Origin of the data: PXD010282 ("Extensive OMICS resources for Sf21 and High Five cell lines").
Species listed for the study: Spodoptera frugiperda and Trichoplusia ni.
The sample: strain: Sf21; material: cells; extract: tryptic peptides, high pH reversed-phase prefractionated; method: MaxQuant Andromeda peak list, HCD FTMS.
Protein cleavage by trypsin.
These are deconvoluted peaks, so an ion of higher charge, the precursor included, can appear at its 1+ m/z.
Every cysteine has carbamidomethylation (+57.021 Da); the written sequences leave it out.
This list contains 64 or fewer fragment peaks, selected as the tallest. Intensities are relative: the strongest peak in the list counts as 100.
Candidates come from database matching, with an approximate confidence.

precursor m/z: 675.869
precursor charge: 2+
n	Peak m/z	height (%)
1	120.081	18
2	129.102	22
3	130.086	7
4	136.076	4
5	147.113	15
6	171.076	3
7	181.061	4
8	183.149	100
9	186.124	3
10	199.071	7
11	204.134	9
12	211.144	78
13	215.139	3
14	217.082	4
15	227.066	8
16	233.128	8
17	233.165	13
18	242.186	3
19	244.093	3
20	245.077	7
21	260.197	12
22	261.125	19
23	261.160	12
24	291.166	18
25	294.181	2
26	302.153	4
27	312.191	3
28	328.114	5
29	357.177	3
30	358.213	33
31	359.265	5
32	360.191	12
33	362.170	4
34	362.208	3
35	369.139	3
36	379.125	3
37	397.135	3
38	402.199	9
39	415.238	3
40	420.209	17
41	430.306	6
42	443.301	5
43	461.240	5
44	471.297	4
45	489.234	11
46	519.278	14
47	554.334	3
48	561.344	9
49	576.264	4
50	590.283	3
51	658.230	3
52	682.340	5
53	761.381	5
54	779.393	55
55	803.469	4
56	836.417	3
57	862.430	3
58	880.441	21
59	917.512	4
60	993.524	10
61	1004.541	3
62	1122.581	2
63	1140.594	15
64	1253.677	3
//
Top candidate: PLFLTPYVESGK
How sure: 0.99
Not ruled out: n/a
Modified residues: none | Calculated monoisotopic mass: 1349.7231 Da | Intensity explained: 85% | Bond coverage: 11 of 11 | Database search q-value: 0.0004 | Protein match: Carboxypeptidase (LOC118274807, A0A9R0DCT5) | Residues: 40-51 | Protein's organism: Spodoptera frugiperda | Observed mass: 1349.723 Da | Residues the ladder does not order: none
Labelled peaks:
immonium F: 120.081
y1-H2O: 129.102
y1-NH3: 130.086
immonium Y: 136.076
y1: 147.113
a2: 183.149
y2-H2O: 186.124
ES-H2O internal: 199.071
y2: 204.134
b2: 211.144
LT internal: 215.139
ES internal: 217.082
PY-CO internal: 233.128
LF-CO internal: 233.165
PY internal: 261.125
LF internal: 261.160
y3: 291.166
LTP-H2O internal: 294.181
LTP internal: 312.191
b3: 358.213
PYV internal: 360.191
TPY internal: 362.170
FLT internal: 362.208
y4-H2O: 402.199
y4: 420.209
a4: 443.301
TPYV internal: 461.240
b4: 471.297
PYVE internal: 489.234
y5: 519.278
b5-H2O: 554.334
PYVES internal: 576.264
y6: 682.340
y7-H2O: 761.381
y7: 779.393
y8-H2O: 862.430
y8: 880.441
y9: 993.524
y10-H2O: 1122.581
y10: 1140.594
y11: 1253.677